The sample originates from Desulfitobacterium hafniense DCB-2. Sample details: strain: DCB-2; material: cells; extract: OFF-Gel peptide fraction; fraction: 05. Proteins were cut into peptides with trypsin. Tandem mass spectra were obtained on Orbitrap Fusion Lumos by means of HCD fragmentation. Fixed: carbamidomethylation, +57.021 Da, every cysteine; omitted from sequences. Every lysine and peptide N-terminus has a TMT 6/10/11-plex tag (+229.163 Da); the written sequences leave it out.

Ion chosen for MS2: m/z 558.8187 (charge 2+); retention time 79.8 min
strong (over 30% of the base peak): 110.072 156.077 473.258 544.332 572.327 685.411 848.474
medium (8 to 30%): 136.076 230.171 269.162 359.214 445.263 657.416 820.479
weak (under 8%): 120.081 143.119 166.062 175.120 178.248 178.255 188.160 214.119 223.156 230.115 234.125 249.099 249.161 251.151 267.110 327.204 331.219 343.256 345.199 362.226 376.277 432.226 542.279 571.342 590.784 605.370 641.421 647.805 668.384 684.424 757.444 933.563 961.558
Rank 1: ENVLYLH
Estimated probability: 98%
Alternatives: none
Theoretical neutral mass: 1115.6178 Da
Bond coverage: 6 of 6
Protein: CTP synthase (pyrG, Q24MK9)
Residues: 168-174
Termini: one end was not made by the enzyme
Peak assignments:
156.08: y1 +H
269.16: y2 +L
432.23: y3 +Y
359.21: b1 +E
473.26: b2 +N
572.33: b3 +V
685.41: b4 +L
848.47: b5 +Y
961.56: b6 +L
251.15: y2-H2O
668.38: b4-NH3
331.22: a1
445.26: a2
544.33: a3
657.42: a4
820.48: a5
933.56: a6
214.12: internal-NV
327.20: internal-NVL
110.07: Imm-H
136.08: Imm-Y
230.17: tag ion